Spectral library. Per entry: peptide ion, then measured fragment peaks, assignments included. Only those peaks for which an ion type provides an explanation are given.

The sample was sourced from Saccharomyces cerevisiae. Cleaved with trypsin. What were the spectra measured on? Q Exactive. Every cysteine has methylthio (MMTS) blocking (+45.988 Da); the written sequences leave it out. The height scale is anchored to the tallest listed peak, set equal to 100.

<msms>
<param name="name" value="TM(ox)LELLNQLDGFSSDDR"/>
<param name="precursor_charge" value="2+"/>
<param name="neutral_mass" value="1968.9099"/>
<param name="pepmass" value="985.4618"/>
<peakList>
  <pt mz="783.327" intensity="100" annotation="y7"/>
  <pt mz="1253.527" intensity="85" annotation="y11"/>
  <pt mz="249.089" intensity="75" annotation="b2"/>
  <pt mz="1366.611" intensity="55" annotation="y12"/>
  <pt mz="1011.438" intensity="55" annotation="y9"/>
  <pt mz="491.212" intensity="50" annotation="b4"/>
  <pt mz="898.353" intensity="43" annotation="y8"/>
  <pt mz="1479.703" intensity="38" annotation="y13"/>
  <pt mz="290.145" intensity="38" annotation="y2"/>
  <pt mz="175.119" intensity="36" annotation="y1"/>
  <pt mz="362.173" intensity="33" annotation="b3"/>
  <pt mz="1139.498" intensity="30" annotation="y10"/>
  <pt mz="579.236" intensity="28" annotation="y5"/>
  <pt mz="604.300" intensity="14" annotation="b5"/>
  <pt mz="1721.828" intensity="14" annotation="y15"/>
  <pt mz="1122.480" intensity="13" annotation="y10-NH3"/>
  <pt mz="586.290" intensity="11" annotation="b5-H2O"/>
  <pt mz="356.218" intensity="10" annotation="int(LEL)"/>
  <pt mz="298.176" intensity="10" annotation="b3-CH4SO"/>
  <pt mz="1121.494" intensity="10" annotation="y10-H2O"/>
  <pt mz="503.255" intensity="9" annotation="int(M(ox)LEL)"/>
  <pt mz="473.208" intensity="9" annotation="b4-H2O"/>
  <pt mz="540.299" intensity="8" annotation="b5-CH4SO"/>
  <pt mz="185.092" intensity="7" annotation="b2-CH4SO"/>
</peakList>
</msms>
How sure: very high, 99%

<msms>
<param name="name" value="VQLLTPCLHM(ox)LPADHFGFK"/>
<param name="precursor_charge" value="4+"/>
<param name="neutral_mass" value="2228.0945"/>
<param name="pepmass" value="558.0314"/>
<peakList>
  <pt mz="228.133" intensity="100" annotation="b2"/>
  <pt mz="918.438" intensity="96" annotation="y8"/>
  <pt mz="211.107" intensity="37" annotation="b2-NH3"/>
  <pt mz="635.327" intensity="36" annotation="y5"/>
  <pt mz="1031.522" intensity="31" annotation="y9"/>
  <pt mz="838.384" intensity="28" annotation="y14++ isotope"/>
  <pt mz="837.877" intensity="24" annotation="y14++"/>
  <pt mz="498.269" intensity="24" annotation="y4"/>
  <pt mz="351.201" intensity="23" annotation="y3"/>
  <pt mz="821.392" intensity="17" annotation="y7"/>
  <pt mz="459.726" intensity="17" annotation="y8++"/>
  <pt mz="1114.568" intensity="16" annotation="y10-CH4SO"/>
  <pt mz="312.190" intensity="15" annotation="int(LTP)"/>
  <pt mz="294.181" intensity="15" annotation="y2"/>
  <pt mz="341.218" intensity="14" annotation="b3"/>
  <pt mz="497.197" intensity="14" annotation="int(PCLH)"/>
  <pt mz="1178.558" intensity="12" annotation="y10"/>
  <pt mz="200.138" intensity="12" annotation="a2"/>
  <pt mz="644.233" intensity="12" annotation="int(PCLHM(ox))"/>
  <pt mz="900.430" intensity="11" annotation="y8-H2O"/>
  <pt mz="658.314" intensity="11" annotation="y11++"/>
  <pt mz="750.351" intensity="11" annotation="y6"/>
  <pt mz="888.901" intensity="11" annotation="y15++ isotope"/>
  <pt mz="888.407" intensity="6" annotation="y15++"/>
</peakList>
</msms>
How sure: very high, 99%

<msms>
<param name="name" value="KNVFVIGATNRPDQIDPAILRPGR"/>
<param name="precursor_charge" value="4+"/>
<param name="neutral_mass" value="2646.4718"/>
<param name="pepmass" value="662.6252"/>
<peakList>
  <pt mz="440.279" intensity="100" annotation="y8++"/>
  <pt mz="769.429" intensity="13" annotation="y21+++"/>
  <pt mz="687.382" intensity="11" annotation="y19+++"/>
  <pt mz="720.405" intensity="8" annotation="y20+++"/>
  <pt mz="879.550" intensity="8" annotation="y8"/>
  <pt mz="649.687" intensity="8" annotation="y18+++"/>
  <pt mz="802.450" intensity="6" annotation="y14++"/>
  <pt mz="342.213" intensity="6" annotation="b3"/>
  <pt mz="361.186" intensity="6" annotation="int(NVF)"/>
  <pt mz="247.144" intensity="6" annotation="int(VF)"/>
  <pt mz="226.118" intensity="6" annotation="b2-NH3"/>
  <pt mz="186.123" intensity="5" annotation="int(NV-CO)"/>
  <pt mz="324.202" intensity="5" annotation="b3-H2O"/>
  <pt mz="884.970" intensity="5" annotation="b16++"/>
  <pt mz="243.145" intensity="4" annotation="b2"/>
  <pt mz="588.350" intensity="4" annotation="b5"/>
  <pt mz="618.363" intensity="4" annotation="y11++"/>
  <pt mz="219.149" intensity="4" annotation="int(VF-CO)"/>
  <pt mz="325.185" intensity="4" annotation="b3-NH3"/>
  <pt mz="974.028" intensity="4" annotation="y18++"/>
  <pt mz="329.192" intensity="4" annotation="y3"/>
  <pt mz="658.618" intensity="4" annotation="parent-NH3++++ isotope"/>
  <pt mz="1030.573" intensity="4" annotation="y19++"/>
  <pt mz="214.118" intensity="4" annotation="int(NV)"/>
  <pt mz="840.472" intensity="4" annotation="y23+++"/>
  <pt mz="489.280" intensity="4" annotation="b4"/>
  <pt mz="658.867" intensity="3" annotation="parent-NH3++++ 2nd isotope"/>
  <pt mz="431.766" intensity="3" annotation="y8-NH3++"/>
  <pt mz="658.369" intensity="3" annotation="parent-NH3++++"/>
  <pt mz="862.525" intensity="2" annotation="y8-NH3"/>
  <pt mz="724.399" intensity="2" annotation="y13++"/>
  <pt mz="460.253" intensity="2" annotation="int(NVFV)"/>
  <pt mz="472.254" intensity="2" annotation="b4-NH3"/>
  <pt mz="581.349" intensity="2" annotation="y5-NH3"/>
  <pt mz="701.431" intensity="2" annotation="b6"/>
  <pt mz="965.517" intensity="2" annotation="y18-NH3++"/>
  <pt mz="560.355" intensity="2" annotation="a5"/>
  <pt mz="571.320" intensity="2" annotation="b5-NH3"/>
  <pt mz="346.211" intensity="2" annotation="int(VFV)"/>
  <pt mz="314.217" intensity="2" annotation="a3"/>
  <pt mz="1080.108" intensity="2" annotation="y20++"/>
  <pt mz="598.376" intensity="1" annotation="y5"/>
  <pt mz="706.879" intensity="1" annotation="b13++"/>
  <pt mz="1153.638" intensity="1" annotation="y21++"/>
  <pt mz="461.284" intensity="1" annotation="a4"/>
</peakList>
</msms>
How sure: very high, 99%

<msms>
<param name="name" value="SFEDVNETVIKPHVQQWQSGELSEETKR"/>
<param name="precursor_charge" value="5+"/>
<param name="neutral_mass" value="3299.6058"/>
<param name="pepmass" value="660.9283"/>
<peakList>
  <pt mz="749.378" intensity="100" annotation="y6"/>
  <pt mz="235.107" intensity="54" annotation="b2"/>
  <pt mz="1135.558" intensity="52" annotation="y10"/>
  <pt mz="862.462" intensity="37" annotation="y7"/>
  <pt mz="245.076" intensity="33" annotation="int(ED)"/>
  <pt mz="533.304" intensity="27" annotation="y4"/>
  <pt mz="1019.998" intensity="27" annotation="y17++"/>
  <pt mz="1048.528" intensity="27" annotation="y9"/>
  <pt mz="375.195" intensity="23" annotation="y6++"/>
  <pt mz="431.735" intensity="20" annotation="y7++"/>
  <pt mz="244.092" intensity="20" annotation="int(NE)"/>
  <pt mz="1263.617" intensity="18" annotation="y11"/>
  <pt mz="827.435" intensity="16" annotation="y21+++"/>
  <pt mz="568.282" intensity="15" annotation="y10++"/>
  <pt mz="404.261" intensity="14" annotation="y3"/>
  <pt mz="991.507" intensity="12" annotation="y8"/>
  <pt mz="227.066" intensity="11" annotation="int(ED-H2O)"/>
  <pt mz="680.336" intensity="11" annotation="b12++"/>
  <pt mz="908.464" intensity="10" annotation="y23+++"/>
  <pt mz="524.768" intensity="10" annotation="y9++"/>
  <pt mz="249.123" intensity="10" annotation="int(FE-CO)"/>
  <pt mz="870.448" intensity="9" annotation="y22+++"/>
  <pt mz="1449.694" intensity="8" annotation="y12"/>
  <pt mz="444.207" intensity="8" annotation="int(VNET)"/>
  <pt mz="479.177" intensity="8" annotation="b4"/>
  <pt mz="844.901" intensity="8" annotation="y14-NH3++"/>
  <pt mz="1084.048" intensity="7" annotation="y18++"/>
  <pt mz="1140.593" intensity="7" annotation="y19++"/>
  <pt mz="277.118" intensity="7" annotation="int(FE)"/>
  <pt mz="1030.506" intensity="7" annotation="y9-H2O"/>
  <pt mz="1246.597" intensity="6" annotation="y11-NH3"/>
  <pt mz="364.149" intensity="6" annotation="b3"/>
</peakList>
</msms>
How sure: very high, 99%